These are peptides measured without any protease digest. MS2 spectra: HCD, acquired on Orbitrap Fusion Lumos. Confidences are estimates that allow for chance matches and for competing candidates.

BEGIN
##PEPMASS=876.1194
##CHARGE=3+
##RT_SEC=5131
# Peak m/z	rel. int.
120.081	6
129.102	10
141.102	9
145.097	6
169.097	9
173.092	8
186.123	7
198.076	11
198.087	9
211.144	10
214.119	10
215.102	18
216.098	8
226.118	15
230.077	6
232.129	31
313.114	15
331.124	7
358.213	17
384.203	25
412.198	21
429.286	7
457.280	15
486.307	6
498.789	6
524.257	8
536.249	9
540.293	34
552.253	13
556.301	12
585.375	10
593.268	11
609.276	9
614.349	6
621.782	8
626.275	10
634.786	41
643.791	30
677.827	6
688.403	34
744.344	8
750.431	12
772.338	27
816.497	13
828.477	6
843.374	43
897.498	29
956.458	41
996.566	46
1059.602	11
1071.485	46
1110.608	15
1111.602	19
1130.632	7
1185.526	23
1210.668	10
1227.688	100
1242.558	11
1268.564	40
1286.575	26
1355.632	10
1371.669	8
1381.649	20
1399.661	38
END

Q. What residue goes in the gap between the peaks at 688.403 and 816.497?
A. Observed 128.094, residue mass 128.095, matched to lysine (K).

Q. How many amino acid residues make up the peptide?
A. It contains 24 residues.

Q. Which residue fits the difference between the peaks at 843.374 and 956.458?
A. The match is leucine or isoleucine (L/I): gap 113.084, residue mass 113.084.

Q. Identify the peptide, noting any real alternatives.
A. TAQNHGYALDNTLPAGWKPLFVNV 99%

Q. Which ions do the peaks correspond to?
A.
232.129	y2
688.403	y6
816.497	y7
1059.602	y9
1130.632	y10
1227.688	y11
614.349	y11++
173.092	b2
552.253	b5
609.276	b6
772.338	b7
843.374	b8
956.458	b9
1071.485	b10
536.249	b10++
1185.526	b11
593.268	b11++
1286.575	b12
643.791	b12++
1399.661	b13
214.119	y2-H2O
215.102	y2-NH3
1210.668	y11-NH3
1268.564	b12-H2O
634.786	b12-H2O++
1381.649	b13-H2O
145.097	a2
524.257	a5
744.344	a7
1371.669	a13
141.102	internal-PA-CO
169.097	internal-PA
198.087	internal-NT-H2O
211.144	internal-LP
216.098	internal-NT
226.118	internal-PAG
230.077	internal-DN
313.114	internal-DNT-H2O
331.124	internal-DNT
358.213	internal-PLF
412.198	internal-PAGW
457.280	internal-PLFV
486.307	internal-KPLF
540.293	internal-PAGWK
120.081	immonium F

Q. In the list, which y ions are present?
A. y2, y6, y7, y9, y10 and y11.

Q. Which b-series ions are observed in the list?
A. b2, b5, b6, b7, b8, b9, b10, b11, b12 and b13.